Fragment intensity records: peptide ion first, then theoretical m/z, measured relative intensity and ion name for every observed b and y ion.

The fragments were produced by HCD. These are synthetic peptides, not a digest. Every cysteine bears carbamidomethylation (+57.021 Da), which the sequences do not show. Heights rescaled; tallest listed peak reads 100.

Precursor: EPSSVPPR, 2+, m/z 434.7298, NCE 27
369.224; 100 "y3+" | 642.357; 22 "y6+" |
468.293; 13 "y4+" | 175.119; 11 "y1+" |
555.325; 8 "y5+" | 272.172; 8 "y2+" |
234.650; 2 "y4++" | 227.103; 1 "b2+"

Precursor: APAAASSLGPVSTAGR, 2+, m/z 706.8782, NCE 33
744.400; 100 "y8+" | 1031.548; 72 "y11+" |
240.134; 71 "b3+" | 311.171; 70 "b4+" |
169.097; 49 "b2+" | 1102.585; 48 "y12+" |
857.484; 46 "y9+" | 944.516; 39 "y10+" |
687.378; 33 "y7+" | 1173.622; 29 "y13+" |
1244.659; 25 "y14+" | 175.119; 24 "y1+" |
382.208; 23 "b5+" | 671.360; 14 "y15++" |
491.257; 10 "y5+" | 303.178; 8 "y3+" |
469.241; 8 "b6+"

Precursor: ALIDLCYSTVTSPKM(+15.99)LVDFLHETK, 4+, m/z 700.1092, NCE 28
185.128; 100 "b2+" | 1056.538; 46 "y18++" |
975.006; 46 "y17++" | 831.432; 39 "y14++" |
758.038; 38 "y19+++" | 795.732; 32 "y20+++" |
413.239; 29 "b4+" | 1136.553; 28 "y19++" |
1136.566; 28 "b10+" | 871.769; 27 "y22+++" |
880.966; 23 "y15++" | 931.490; 22 "y16++" |
889.441; 22 "y7+" | 737.392; 21 "y12++" |
686.354; 20 "b6+" | 298.213; 18 "b3+" |
780.908; 15 "y13++" | 834.075; 15 "y21+++" |
650.340; 15 "y17+++" | 1193.095; 13 "y20++" |
147.113; 12 "y1+" | 704.694; 10 "y18+++" |
248.160; 9 "y2+" | 1250.609; 9 "y21++" |
688.866; 9 "y11++" | 387.711; 8 "y6++" |
621.329; 7 "y16+++" | 526.324; 6 "b5+"

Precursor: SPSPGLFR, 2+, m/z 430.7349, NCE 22
589.346; 100 "y5+" | 676.378; 63 "y6+" |
185.092; 56 "b2+" | 387.219; 47 "y7++" |
338.692; 47 "y6++" | 295.176; 35 "y5++" |
272.124; 28 "b3+" | 492.293; 16 "y4+" |
322.187; 4 "y2+" | 435.271; 4 "y3+" |
773.430; 2 "y7+" | 175.119; 2 "y1+" |
686.351; 1 "b7+" | 369.177; 1 "b4+" |
539.282; 1 "b6+" | 426.198; 1 "b5+"

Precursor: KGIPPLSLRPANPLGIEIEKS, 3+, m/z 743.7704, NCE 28
966.052; 100 "y18++" | 299.208; 43 "b3+" |
877.520; 34 "b17++" | 998.583; 34 "b19++" |
234.145; 22 "y2+" | 917.525; 19 "y17++" |
934.062; 18 "b18++" | 756.456; 13 "b15++" |
1051.104; 12 "y20++" | 812.998; 11 "b16++" |
363.187; 8 "y3+" | 727.946; 7 "b14++" |
396.261; 6 "b4+" | 476.271; 5 "y4+" |
622.877; 5 "b12++" | 812.457; 4 "y15++" |
186.124; 4 "b2+" | 775.420; 4 "y7+" |
985.556; 3 "y9+" | 868.999; 3 "y16++" |
605.314; 3 "y5+" | 1022.594; 2 "y19++" |
481.811; 1 "b9++" | 1267.689; 1 "y12+"

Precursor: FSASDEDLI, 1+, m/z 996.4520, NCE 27
752.273; 100 "b7+" | 865.357; 46 "b8+" |
508.204; 26 "b5+" | 637.246; 26 "b6+" |
393.177; 14 "b4+" | 235.108; 13 "b2+"

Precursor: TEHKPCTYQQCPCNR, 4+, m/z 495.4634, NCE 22
546.245; 100 "y4+" | 637.285; 41 "b10++" |
573.256; 33 "b9++" | 425.193; 21 "b10+++" |
273.626; 15 "y4++" | 478.536; 14 "b11+++" |
509.227; 13 "b8++" | 706.276; 8 "y5+" |
382.506; 7 "b9+++" | 717.300; 7 "b11++" |
449.193; 4 "y3+" | 353.642; 4 "y5++" |
289.162; 2 "y2+" | 231.098; 2 "b2+" |
602.245; 1 "b14+++" | 368.156; 1 "b3+" |
417.671; 1 "y6++" | 583.585; 1 "y13+++" |
175.119; 1 "y1+"

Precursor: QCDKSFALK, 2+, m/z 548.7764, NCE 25
147.113; 100 "y1+" | 808.456; 45 "y7+" |
565.334; 37 "y5+" | 260.197; 34 "y2+" |
950.440; 30 "b8+" | 484.747; 28 "y8++" |
693.429; 25 "y6+" | 475.724; 20 "b8++" |
837.356; 16 "b7+" | 289.096; 15 "b2+" |
331.234; 12 "y3+" | 968.487; 11 "y8+" |
347.218; 11 "y6++" | 478.302; 10 "y4+" |
404.732; 7 "y7++" | 404.123; 5 "b3+"

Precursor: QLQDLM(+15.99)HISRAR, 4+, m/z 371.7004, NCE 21
370.220; 100 "y6++" | 333.855; 61 "y8+++" |
443.737; 57 "y7++" | 414.884; 37 "y10+++" |
557.793; 33 "y9++" | 500.279; 21 "y8++" |
301.690; 21 "y5++" | 621.822; 13 "y10++" |
242.150; 10 "b2+" | 245.148; 8 "y4++" |
296.161; 8 "y7+++" | 247.149; 7 "y6+++" |
452.579; 7 "y11+++" | 485.235; 4 "b4+" |
175.119; 2 "y1+"

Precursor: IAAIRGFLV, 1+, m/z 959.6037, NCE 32
525.351; 100 "b5+" | 256.166; 61 "b3+" |
842.525; 53 "b8+" | 185.128; 23 "b2+" |
729.441; 20 "b7+" | 591.361; 19 "y5+" |
369.250; 13 "b4+" | 582.372; 12 "b6+" |
704.445; 9 "y6+" | 846.520; 7 "y8+" |
775.482; 6 "y7+"

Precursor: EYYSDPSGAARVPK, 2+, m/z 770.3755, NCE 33
882.516; 100 "y9+" | 293.113; 27 "b2+" |
441.761; 24 "y9++" | 1084.575; 15 "y11+" |
244.166; 13 "y2+" | 785.463; 10 "y8+" |
997.543; 9 "y10+" | 624.323; 9 "y12++" |
698.431; 9 "y7+" | 1247.638; 7 "y12+" |
570.372; 5 "y5+" | 456.177; 4 "b3+" |
542.791; 4 "y11++" | 641.409; 3 "y6+" |
658.235; 2 "b5+" | 499.275; 2 "y10++" |
705.854; 2 "y13++" | 1296.585; 2 "b12+" |
1197.517; 2 "b11+" | 147.113; 2 "y1+" |
343.234; 1 "y3+" | 543.209; 1 "b4+" |
393.235; 1 "y8++"

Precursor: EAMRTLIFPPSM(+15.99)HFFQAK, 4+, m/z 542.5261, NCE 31
603.292; 100 "y10++" | 554.766; 38 "y9++" |
815.444; 24 "b7+" | 702.360; 23 "b6+" |
147.113; 17 "y1+" | 402.531; 16 "y10+++" |
1108.524; 13 "y9+" | 640.345; 11 "y5+" |
676.826; 10 "y11++" | 218.150; 10 "y2+" |
777.404; 8 "y6+" | 493.277; 4 "y4+" |
962.513; 4 "b8+" | 924.440; 3 "y7+" |
462.723; 3 "y7++" | 589.276; 3 "b5+" |
506.239; 2 "y8++" | 346.208; 2 "y3+"

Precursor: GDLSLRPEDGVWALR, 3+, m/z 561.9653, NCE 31
699.878; 100 "y12++" | 656.362; 39 "y11++" |
545.319; 29 "y4+" | 756.420; 28 "y13++" |
599.820; 12 "y10++" | 359.240; 9 "y3+" |
1040.501; 8 "b10+" | 701.409; 8 "y6+" |
1042.532; 8 "y9+" | 175.119; 7 "y1+" |
173.056; 5 "b2+" | 868.452; 4 "b8+" |
286.140; 4 "b3+" | 273.163; 4 "y4++" |
1139.569; 3 "b11+" | 816.436; 3 "y7+" |
642.357; 3 "b6+" | 521.769; 2 "y9++" |
288.203; 2 "y2+" | 983.479; 2 "b9+" |
373.172; 2 "b4+" | 945.479; 1 "y8+" |
520.754; 1 "b10++" | 663.328; 1 "b12++" |
570.288; 1 "b11++"